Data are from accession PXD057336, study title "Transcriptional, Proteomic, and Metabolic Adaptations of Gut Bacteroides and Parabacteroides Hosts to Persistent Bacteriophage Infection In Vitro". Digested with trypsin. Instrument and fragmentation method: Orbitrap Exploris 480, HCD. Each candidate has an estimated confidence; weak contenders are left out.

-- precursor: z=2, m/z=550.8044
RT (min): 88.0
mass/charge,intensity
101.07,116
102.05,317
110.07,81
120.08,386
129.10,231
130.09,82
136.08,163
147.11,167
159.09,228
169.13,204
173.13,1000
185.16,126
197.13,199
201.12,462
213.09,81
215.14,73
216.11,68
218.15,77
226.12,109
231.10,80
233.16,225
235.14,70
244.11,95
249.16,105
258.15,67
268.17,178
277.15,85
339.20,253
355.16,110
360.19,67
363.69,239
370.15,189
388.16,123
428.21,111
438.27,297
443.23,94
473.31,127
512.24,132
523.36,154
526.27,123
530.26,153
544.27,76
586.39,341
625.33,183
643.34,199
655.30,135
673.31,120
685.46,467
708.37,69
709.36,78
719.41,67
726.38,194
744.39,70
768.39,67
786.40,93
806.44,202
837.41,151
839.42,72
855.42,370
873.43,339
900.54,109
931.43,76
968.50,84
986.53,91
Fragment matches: 147.11 = y1 +K, 218.15 = y2 +A, 473.31 = y5 +AAL, 586.39 = y6 +L, 685.46 = y7 +V, 129.10 = y1-18, 130.09 = y1-17, 201.12 = y2-17, 159.09 = immonium W
Best hit: GDGWVLAALAK
Posterior probability: 90%
Alternative assignments: none close
PTMs: none
Chemical formula: C51H81N13O14
Theoretical neutral mass: 1099.6026 Da
Mass error: -7.6 ppm
Intensity explained: 20%
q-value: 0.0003
Observed mass: 1099.594 Da